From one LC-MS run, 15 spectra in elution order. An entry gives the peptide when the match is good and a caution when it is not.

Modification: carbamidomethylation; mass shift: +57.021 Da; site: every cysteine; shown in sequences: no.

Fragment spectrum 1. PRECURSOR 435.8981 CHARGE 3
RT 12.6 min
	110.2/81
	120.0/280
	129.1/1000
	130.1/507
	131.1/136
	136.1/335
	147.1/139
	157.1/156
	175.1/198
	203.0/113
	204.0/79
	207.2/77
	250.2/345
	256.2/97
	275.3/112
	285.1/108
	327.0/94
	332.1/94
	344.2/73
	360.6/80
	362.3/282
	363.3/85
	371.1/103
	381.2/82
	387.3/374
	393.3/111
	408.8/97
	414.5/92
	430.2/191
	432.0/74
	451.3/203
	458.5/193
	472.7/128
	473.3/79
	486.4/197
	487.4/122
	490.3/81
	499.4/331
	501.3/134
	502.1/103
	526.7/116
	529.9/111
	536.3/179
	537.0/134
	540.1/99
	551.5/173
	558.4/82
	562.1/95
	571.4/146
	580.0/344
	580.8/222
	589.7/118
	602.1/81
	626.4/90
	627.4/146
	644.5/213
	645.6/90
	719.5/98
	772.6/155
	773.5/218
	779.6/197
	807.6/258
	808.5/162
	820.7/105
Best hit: RVMVTGYHGTGK
Confidence: high, 99%
Other possibilities: none
Matched intensity: 42% | Cleavages seen: 9 of 11 | Protein: Cobaltochelatase subunit CobS (cobS, A0A1S1NV46) | Protein positions: 65-76 | Protein's organism: Methylorubrum extorquens
Assignments:
147.1,y1 +K
362.3,y4 +GTG
499.4,y5 +H
250.2,y5^2
719.5,y7 +GY
360.6,y7^2
256.2,b2 +RV
387.3,b3 +M
486.4,b4 +V
644.5,b6 +TG
807.6,b7 +Y
501.3,b9^2 +HG
344.2,y4-H2O
129.1,a1 or y1-H2O
430.2,prec-H2O^3
110.2,immonium H
136.1,immonium Y
363.3,y4 M+1
645.6,b6 M+1
808.5,b7 M+1

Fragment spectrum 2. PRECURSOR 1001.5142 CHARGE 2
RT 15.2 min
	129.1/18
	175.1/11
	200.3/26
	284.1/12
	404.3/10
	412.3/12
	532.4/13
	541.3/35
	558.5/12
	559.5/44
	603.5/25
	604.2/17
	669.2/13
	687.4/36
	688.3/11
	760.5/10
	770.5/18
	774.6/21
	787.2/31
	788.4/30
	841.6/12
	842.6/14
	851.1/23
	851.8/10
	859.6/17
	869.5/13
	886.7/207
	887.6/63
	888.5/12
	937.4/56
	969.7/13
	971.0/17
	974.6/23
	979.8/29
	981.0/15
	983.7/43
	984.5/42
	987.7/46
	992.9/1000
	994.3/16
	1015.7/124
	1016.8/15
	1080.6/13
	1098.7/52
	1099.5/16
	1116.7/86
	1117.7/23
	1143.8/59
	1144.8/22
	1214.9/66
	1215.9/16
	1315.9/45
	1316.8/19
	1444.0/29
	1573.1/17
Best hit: ETAKEQTAKEPSVAQSAAR
Confidence: high, 99%
Other possibilities: none
Matched intensity: 82% | Cleavages seen: 10 of 18 | Protein: Uncharacterized protein (BK022_21845, A0A1S1P399) | Protein positions: 34-52 | Protein's organism: Methylorubrum extorquens
Assignments:
603.5,y6
886.7,y9 +PSV
1015.7,y10 +E
1143.8,y11 +K
1214.9,y12 +A
1315.9,y13 +T
1444.0,y14 +Q
787.2,y15^2 +E
851.1,y16^2 +K
937.4,y18^2 +TA
559.5,b5
687.4,b6 +Q
859.6,b8 +TA
987.7,b9 +K
1116.7,b10 +E
541.3,b5-H2O
841.6,b8-H2O
842.6,b8-NH3
1098.7,b10-H2O
992.9,prec-H2O^2
688.3,b6 M+1
887.6,y9 M+1
1016.8,y10 M+1
1099.5,b10-H2O M+1
1117.7,b10 M+1
1144.8,y11 M+1
1215.9,y12 M+1
1316.8,y13 M+1

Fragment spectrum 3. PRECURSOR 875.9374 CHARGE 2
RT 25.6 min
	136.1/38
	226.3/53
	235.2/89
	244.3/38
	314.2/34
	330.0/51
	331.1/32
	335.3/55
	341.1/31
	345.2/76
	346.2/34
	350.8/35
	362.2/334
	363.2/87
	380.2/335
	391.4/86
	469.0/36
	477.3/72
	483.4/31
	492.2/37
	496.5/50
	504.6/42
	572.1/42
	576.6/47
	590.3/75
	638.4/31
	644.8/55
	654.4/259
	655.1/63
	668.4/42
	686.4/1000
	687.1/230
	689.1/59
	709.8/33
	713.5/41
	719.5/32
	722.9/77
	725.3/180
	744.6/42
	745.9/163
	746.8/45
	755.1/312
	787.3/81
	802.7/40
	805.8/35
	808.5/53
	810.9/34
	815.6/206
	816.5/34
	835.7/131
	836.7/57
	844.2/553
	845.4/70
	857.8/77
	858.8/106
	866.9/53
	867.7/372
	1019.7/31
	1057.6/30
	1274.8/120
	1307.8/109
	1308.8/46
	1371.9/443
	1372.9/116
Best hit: NQHPPGNM[+15.9949]AVLVNSTR
Confidence: fairly high, 90%
Other possibilities: none
Matched intensity: 38% | Cleavages seen: 3 of 15 | Protein: Alcohol dehydrogenase (adhA, Q49134) | Protein positions: 399-414 | Protein's organism: Methylorubrum extorquens
Assignments:
576.6,y5
1371.9,y13
686.4,y13^2
755.1,y14^2 +H
380.2,b3 +NQH
226.3,b2-NH3
362.2,b3-H2O
1274.8,y12 or b12
1372.9,y13 M+1

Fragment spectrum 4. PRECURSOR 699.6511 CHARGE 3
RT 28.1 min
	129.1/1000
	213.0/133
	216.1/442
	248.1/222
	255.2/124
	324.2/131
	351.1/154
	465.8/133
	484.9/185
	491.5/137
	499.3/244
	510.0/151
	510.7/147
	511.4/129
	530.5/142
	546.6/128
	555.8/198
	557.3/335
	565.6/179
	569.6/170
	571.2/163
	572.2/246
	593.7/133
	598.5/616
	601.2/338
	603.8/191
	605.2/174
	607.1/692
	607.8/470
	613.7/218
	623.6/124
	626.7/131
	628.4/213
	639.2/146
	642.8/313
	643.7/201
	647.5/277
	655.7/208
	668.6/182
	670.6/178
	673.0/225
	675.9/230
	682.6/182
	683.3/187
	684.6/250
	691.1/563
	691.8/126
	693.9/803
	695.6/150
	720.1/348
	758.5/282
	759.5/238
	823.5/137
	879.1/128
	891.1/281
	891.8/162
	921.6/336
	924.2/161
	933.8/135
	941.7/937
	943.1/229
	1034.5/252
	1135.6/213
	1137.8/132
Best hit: SKTGGNDSKSTLYCSFCGK
Confidence: high, 98%
Other possibilities: none
Matched intensity: 30% | Cleavages seen: 9 of 18 | Protein: ATP-dependent Clp protease ATP-binding subunit ClpX (clpX, A9W5F6) | Protein positions: 2-20 | Protein's organism: Methylorubrum extorquens
Assignments:
511.4,y4
598.5,y5 +S
758.5,y6 +C
921.6,y7 +Y
1034.5,y8 +L
1135.6,y9 +T
675.9,y11^2 +KS
891.1,y16^2
941.7,y17^2 +T
628.4,y17^3
670.6,b13^2
216.1,b2 or b5^2
693.9,prec-H2O^3

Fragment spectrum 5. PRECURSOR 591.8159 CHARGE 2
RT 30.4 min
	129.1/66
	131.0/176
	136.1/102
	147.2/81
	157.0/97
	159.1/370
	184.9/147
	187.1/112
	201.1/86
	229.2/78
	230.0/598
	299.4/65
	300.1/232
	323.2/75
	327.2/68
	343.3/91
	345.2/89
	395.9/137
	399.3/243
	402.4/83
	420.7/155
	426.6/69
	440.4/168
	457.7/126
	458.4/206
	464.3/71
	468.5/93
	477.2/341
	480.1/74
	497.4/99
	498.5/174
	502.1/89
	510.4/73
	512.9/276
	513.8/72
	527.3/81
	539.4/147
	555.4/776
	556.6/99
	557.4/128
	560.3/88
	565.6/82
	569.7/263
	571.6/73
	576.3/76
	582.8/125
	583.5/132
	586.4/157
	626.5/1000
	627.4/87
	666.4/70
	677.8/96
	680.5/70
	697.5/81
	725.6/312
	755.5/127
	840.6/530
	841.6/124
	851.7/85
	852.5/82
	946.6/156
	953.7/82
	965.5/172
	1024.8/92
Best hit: SAALDVAGVSHR
Confidence: high, 99%
Other possibilities: none
Matched intensity: 57% | Cleavages seen: 8 of 11
Assignments:
399.3,y3 +SHR
498.5,y4 +V
555.4,y5 +G
626.5,y6 +A
725.6,y7 +V
840.6,y8 +D
953.7,y9 +L
477.2,y9^2
1024.8,y10 +A
512.9,y10^2
159.1,b2 +SA
230.0,b3 +A
343.3,b4 +L
458.4,b5 +D
557.4,b6 +V
440.4,b5-H2O
131.0,a2
582.8,prec-H2O^2
556.6,y5 M+1
627.4,y6 M+1
841.6,y8 M+1

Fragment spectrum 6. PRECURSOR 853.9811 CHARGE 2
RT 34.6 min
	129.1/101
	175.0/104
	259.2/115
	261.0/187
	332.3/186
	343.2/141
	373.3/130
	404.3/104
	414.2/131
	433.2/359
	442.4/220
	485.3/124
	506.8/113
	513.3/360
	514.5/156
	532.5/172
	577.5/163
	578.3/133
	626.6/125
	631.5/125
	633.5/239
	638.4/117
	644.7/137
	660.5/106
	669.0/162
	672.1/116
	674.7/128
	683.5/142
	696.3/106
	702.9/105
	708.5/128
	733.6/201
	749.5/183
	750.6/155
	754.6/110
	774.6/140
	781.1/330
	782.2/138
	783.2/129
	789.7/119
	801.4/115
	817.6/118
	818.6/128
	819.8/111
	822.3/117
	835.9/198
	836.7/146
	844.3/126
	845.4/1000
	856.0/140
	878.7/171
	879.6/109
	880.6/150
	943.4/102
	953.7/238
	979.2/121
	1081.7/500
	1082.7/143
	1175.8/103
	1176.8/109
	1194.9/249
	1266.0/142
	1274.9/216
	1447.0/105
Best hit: AAVEAALGAGKHVVTANK
Confidence: high, 99%
Other possibilities: none
Matched intensity: 54% | Cleavages seen: 14 of 17
Assignments:
332.3,y3 +ANK
433.2,y4 +T
532.5,y5 +V
631.5,y6 +V
953.7,y9 +GKH
1081.7,y11 +GA
1194.9,y12 +L
1266.0,y13 +A
633.5,y13^2
669.0,y14^2 +A
733.6,y15^2 +E
818.6,y17^2 +AV
442.4,b5
513.3,b6 +A
626.6,b7 +L
683.5,b8 +G
754.6,b9 +A
1175.8,b13
1274.9,b14 +V
1447.0,b16 +TA
781.1,b17^2 +N
129.1,y1-H2O
1176.8,y12-H2O
845.4,prec-H2O^2
514.5,b6 M+1
1082.7,y11 M+1

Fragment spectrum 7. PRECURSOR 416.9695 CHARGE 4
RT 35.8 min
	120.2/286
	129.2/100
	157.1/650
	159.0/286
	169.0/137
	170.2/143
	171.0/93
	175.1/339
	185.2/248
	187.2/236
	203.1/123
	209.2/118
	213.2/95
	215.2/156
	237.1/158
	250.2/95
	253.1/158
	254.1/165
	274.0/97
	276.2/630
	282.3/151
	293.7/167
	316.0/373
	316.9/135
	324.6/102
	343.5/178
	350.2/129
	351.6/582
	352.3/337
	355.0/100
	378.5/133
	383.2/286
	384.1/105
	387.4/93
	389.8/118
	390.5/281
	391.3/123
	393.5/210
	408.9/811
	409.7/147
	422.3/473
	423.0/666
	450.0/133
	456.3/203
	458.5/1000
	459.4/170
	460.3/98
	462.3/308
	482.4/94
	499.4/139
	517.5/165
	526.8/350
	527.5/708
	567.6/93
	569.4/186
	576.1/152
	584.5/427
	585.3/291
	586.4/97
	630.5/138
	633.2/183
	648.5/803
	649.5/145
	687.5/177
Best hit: EGLTPDHVMVSPARR
Confidence: high, 99%
Other possibilities: none
Matched intensity: 34% | Cleavages seen: 8 of 14
Assignments:
175.1,y1 +R
499.4,y4 +PAR
408.9,y7^2 +MVS
458.5,y8^2 +V
526.8,y9^2 +H
351.6,y9^3
584.5,y10^2 +D
422.3,y11^3 +P
187.2,b2 +EG
157.1,y1-H2O
169.0,b2-H2O
383.2,b4-H2O
384.1,b4-H2O M+1

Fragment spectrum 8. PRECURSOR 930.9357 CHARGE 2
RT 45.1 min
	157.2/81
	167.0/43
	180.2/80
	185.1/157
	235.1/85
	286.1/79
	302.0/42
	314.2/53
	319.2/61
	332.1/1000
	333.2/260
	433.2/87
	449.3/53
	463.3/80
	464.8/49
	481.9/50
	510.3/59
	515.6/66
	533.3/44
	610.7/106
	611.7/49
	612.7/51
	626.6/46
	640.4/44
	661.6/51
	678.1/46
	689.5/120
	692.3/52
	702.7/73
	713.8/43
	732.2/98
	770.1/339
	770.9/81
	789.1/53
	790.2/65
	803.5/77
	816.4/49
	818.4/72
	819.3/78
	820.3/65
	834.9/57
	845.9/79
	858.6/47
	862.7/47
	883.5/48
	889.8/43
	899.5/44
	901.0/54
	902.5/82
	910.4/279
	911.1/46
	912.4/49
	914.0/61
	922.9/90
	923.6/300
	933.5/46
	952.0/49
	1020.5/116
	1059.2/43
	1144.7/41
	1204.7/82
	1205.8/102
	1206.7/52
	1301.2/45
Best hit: LM[+15.9949]AETVYSSDSQSSLAR
Confidence: fairly high, 85%
Other possibilities: none
Matched intensity: 26% | Cleavages seen: 2 of 16
Assignments:
533.3,y5
332.1,b3 +LM[+15.9949]A
157.2,y1-H2O
933.5,y9-NH3
1020.5,y10-NH3
314.2,b3-H2O
433.2,a4
883.5,a8
922.9,prec-NH3^2

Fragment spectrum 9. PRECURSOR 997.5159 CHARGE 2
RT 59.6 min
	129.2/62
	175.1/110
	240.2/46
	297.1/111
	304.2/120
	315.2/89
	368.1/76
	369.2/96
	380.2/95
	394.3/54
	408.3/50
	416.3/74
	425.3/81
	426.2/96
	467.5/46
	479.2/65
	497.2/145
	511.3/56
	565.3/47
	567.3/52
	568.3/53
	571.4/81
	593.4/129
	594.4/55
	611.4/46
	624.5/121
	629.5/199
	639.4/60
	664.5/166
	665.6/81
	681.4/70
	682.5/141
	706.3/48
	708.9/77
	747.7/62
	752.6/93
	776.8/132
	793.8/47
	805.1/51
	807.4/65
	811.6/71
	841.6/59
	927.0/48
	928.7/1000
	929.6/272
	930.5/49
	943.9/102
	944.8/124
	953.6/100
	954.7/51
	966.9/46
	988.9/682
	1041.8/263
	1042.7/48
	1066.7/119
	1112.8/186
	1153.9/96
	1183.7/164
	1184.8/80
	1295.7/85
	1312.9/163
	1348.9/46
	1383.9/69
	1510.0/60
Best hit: EGQAGPAAEAALPGATSVAVAR
Confidence: high, 99%
Other possibilities: none
Matched intensity: 66% | Cleavages seen: 11 of 21 | Protein: SWIM-type domain-containing protein (TK0001_4493, A0A2N9AUS5) | Protein positions: 331-352 | Protein's organism: Methylorubrum extorquens
Assignments:
175.1,y1 +R
416.3,y4 +AVA
928.7,y10
1041.8,y11 +L
1112.8,y12 +A
1183.7,y13 +A
1312.9,y14 +E
1383.9,y15 +A
776.8,y17^2 +PA
805.1,y18^2 +G
315.2,b3 +EGQ
611.4,b7
682.5,b8 +A
811.6,b9 +E
953.6,b11 +AA
1066.7,b12 +L
1295.7,y14-NH3
297.1,b3-H2O
368.1,b4-H2O
369.2,b4-NH3
425.3,b5-H2O
426.2,b5-NH3
593.4,b7-H2O
664.5,b8-H2O
988.9,prec-H2O^2
665.6,b8-H2O M+1
929.6,y10 M+1
954.7,b11 M+1
1042.7,y11 M+1
1184.8,y13 M+1

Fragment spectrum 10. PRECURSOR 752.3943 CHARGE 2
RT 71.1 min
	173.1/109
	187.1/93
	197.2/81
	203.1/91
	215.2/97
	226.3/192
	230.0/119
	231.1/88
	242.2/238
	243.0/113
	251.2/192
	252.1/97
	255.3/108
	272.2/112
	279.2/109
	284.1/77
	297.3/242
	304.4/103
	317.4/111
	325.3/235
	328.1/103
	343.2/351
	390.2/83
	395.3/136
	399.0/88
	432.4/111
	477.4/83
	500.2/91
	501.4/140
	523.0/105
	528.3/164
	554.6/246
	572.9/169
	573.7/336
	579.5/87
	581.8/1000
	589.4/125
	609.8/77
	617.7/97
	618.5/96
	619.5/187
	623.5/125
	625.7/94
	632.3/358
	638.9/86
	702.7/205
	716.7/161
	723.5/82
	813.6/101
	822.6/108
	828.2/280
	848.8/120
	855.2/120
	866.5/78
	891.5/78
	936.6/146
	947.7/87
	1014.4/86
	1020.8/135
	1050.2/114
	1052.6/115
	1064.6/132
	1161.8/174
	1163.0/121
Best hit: AGITPQAYLEDAVR
Confidence: high, 99%
Other possibilities: none
Matched intensity: 26% | Cleavages seen: 5 of 13 | Protein: Ribonuclease H (rnhA, A9W185) | Protein positions: 194-207 | Protein's organism: Methylorubrum extorquens
Assignments:
589.4,y5
936.6,y8 +AYL
1064.6,y9 +Q
1161.8,y10 +P
581.8,y10^2
242.2,b3 +AGI
343.2,b4 +T
325.3,b4-H2O
1163.0,y10 M+1

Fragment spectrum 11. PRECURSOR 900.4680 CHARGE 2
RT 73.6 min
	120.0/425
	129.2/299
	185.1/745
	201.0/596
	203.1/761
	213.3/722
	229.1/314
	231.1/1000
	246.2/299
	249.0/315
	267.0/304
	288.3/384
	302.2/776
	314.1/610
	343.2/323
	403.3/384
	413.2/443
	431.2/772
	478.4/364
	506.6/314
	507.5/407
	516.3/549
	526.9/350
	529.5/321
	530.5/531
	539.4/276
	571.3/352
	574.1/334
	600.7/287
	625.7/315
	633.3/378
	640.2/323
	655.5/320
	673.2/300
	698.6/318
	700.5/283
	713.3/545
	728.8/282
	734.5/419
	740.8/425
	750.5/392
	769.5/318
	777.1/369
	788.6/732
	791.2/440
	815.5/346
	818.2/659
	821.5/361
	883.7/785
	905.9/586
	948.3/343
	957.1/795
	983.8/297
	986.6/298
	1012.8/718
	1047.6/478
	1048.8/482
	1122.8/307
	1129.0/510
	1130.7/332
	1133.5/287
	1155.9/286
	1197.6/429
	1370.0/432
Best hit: MVAELEDPYILIHEK
Confidence: high, 99%
Other possibilities: none
Matched intensity: 26% | Cleavages seen: 5 of 14
Assignments:
1012.8,y8
1370.0,y11 +LED
231.1,b2 +MV
302.2,b3 +A
431.2,b4 +E
788.6,b7 +LED
1048.8,b9 +PY
129.2,y1-H2O
213.3,b2-H2O
655.5,b6-H2O
203.1,a2
413.2,y3 or b4-H2O

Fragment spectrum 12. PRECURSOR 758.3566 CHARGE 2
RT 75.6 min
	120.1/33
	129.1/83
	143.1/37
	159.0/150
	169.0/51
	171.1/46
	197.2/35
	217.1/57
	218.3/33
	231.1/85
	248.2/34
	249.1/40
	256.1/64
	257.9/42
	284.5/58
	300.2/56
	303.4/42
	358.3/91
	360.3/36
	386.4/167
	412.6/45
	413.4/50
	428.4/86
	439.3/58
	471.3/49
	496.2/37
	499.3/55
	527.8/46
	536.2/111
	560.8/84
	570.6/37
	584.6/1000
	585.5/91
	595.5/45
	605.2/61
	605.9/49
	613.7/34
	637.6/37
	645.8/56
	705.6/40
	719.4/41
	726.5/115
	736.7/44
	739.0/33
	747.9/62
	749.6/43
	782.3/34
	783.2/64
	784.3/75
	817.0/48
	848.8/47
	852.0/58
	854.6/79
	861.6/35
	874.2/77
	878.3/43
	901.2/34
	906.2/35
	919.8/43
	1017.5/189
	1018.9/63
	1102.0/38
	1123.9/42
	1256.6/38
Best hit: AAGWLYAGMADAYR
Confidence: high, 99%
Other possibilities: none
Matched intensity: 21% | Cleavages seen: 6 of 13
Assignments:
595.5,y5
726.5,y6 +M
854.6,y8 +AG
1017.5,y9 +Y
143.1,b2 +AA
386.4,b4 +GW
499.3,b5 +L
358.3,a4
471.3,a5
159.0,immonium W

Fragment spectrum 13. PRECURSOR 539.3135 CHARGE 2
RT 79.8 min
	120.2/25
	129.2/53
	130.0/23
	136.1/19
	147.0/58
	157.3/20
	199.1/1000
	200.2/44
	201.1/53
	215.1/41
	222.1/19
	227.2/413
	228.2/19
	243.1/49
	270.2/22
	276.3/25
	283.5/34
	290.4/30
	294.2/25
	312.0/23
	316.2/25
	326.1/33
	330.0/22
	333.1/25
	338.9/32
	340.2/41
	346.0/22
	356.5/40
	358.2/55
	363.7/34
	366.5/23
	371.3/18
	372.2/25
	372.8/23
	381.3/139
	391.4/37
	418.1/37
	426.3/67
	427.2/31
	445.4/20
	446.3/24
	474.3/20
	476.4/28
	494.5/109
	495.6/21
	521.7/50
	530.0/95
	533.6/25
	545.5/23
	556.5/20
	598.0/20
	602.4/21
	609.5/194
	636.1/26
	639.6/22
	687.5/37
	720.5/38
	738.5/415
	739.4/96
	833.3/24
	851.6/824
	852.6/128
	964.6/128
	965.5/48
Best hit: LLIEDLSFK
Confidence: high, 99%
Other possibilities: none
Matched intensity: 74% | Cleavages seen: 7 of 8 | Protein: Energy-dependent translational throttle protein EttA (ettA, A0A1S1P0Y7) | Protein positions: 332-340 | Protein's organism: Methylorubrum extorquens
Assignments:
294.2,y2 +FK
381.3,y3 +S
494.5,y4 +L
609.5,y5 +D
738.5,y6 +E
851.6,y7 +I
964.6,y8 +L
227.2,b2 +LL
340.2,b3 +I
129.2,y1-H2O
276.3,y2-H2O
476.4,y4-H2O
720.5,y6-H2O
199.1,a2
530.0,prec-H2O^2
120.2,immonium F
495.6,y4 M+1
739.4,y6 M+1
852.6,y7 M+1
965.5,y8 M+1

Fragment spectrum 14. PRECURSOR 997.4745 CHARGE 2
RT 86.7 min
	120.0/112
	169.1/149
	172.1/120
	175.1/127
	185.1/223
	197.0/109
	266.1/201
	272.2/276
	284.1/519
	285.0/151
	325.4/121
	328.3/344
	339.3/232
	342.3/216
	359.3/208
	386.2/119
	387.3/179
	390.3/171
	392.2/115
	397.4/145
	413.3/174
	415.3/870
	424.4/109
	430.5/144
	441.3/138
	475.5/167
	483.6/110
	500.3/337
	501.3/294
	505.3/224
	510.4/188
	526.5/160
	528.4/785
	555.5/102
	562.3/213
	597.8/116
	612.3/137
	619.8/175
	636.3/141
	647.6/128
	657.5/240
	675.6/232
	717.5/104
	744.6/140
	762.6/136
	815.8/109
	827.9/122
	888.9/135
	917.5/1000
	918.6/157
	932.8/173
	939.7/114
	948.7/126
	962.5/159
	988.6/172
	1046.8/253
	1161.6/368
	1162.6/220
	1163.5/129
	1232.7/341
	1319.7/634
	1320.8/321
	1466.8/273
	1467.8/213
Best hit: SPVMLFSADEPLAMDSGAR
Confidence: high, 99%
Other possibilities: none
Matched intensity: 62% | Cleavages seen: 13 of 18
Assignments:
175.1,y1 +R
390.3,y4 +SGA
505.3,y5 +D
636.3,y6 +M
917.5,y9 +PLA
1046.8,y10 +E
1161.6,y11 +D
1232.7,y12 +A
1319.7,y13 +S
1466.8,y14 +F
185.1,b2 +SP
284.1,b3 +V
415.3,b4 +M
528.4,b5 +L
675.6,b6 +F
762.6,b7 +S
266.1,b3-H2O
397.4,b4-H2O
510.4,b5-H2O
657.5,b6-H2O
744.6,b7-H2O
387.3,a4
500.3,a5
988.6,prec-H2O^2
120.0,immonium F
918.6,y9 M+1
1162.6,y11 M+1
1320.8,y13 M+1
1467.8,y14 M+1

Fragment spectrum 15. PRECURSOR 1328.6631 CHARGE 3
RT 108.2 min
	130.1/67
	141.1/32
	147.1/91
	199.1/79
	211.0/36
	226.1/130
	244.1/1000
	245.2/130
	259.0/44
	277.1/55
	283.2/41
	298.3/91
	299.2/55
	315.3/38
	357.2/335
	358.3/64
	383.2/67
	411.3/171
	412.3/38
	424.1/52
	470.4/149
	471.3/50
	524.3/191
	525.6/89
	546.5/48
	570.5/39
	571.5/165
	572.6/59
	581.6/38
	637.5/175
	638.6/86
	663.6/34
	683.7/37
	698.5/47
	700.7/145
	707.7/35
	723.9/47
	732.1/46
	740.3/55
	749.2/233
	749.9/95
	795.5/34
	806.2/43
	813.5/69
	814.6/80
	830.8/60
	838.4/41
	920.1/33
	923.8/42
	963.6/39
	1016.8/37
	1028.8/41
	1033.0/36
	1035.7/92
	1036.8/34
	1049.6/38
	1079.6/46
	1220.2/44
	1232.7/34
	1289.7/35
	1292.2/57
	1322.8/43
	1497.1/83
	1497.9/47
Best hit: LIPAELPTAEGASATGAGSDAAMEFEPNEETILETLLPK
Confidence: medium, 80%
Other possibilities: LIPAELPTAEGAAATGAGSDAAM[+15.9949]EFEPNEETILETLLPK (very low, 10%)
The fragments do not clearly separate these candidates.
Assignments under the best match:
147.1,y1 +K
244.1,y2 +P
357.2,y3 +L
470.4,y4 +L
571.5,y5 +T
1497.1,y13
749.2,y13^2
524.3,b5
637.5,b6 +L
1035.7,b10
130.1,y1-NH3
226.1,y2-H2O
1232.7,b13-H2O
700.7,y12^2 or y6
358.3,y3 M+1
471.3,y4 M+1
572.6,y5 M+1
638.6,b6 M+1
1036.8,b10 M+1
1497.9,y13 M+1

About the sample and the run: Source species: Methylorubrum extorquens PA1. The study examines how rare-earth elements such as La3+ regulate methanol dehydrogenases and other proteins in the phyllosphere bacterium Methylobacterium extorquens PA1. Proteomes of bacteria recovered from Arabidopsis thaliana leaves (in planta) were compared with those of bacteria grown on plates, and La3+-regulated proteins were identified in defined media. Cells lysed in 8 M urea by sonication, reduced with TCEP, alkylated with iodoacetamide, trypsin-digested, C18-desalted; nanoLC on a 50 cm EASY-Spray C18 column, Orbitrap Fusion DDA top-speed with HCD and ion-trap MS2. Conditions of this sample: strain: PA1; material: bacterial cells. Enzyme: trypsin. Data were collected with HCD fragmentation on Orbitrap Fusion. Expect fragment mass errors of up to 0.5 m/z.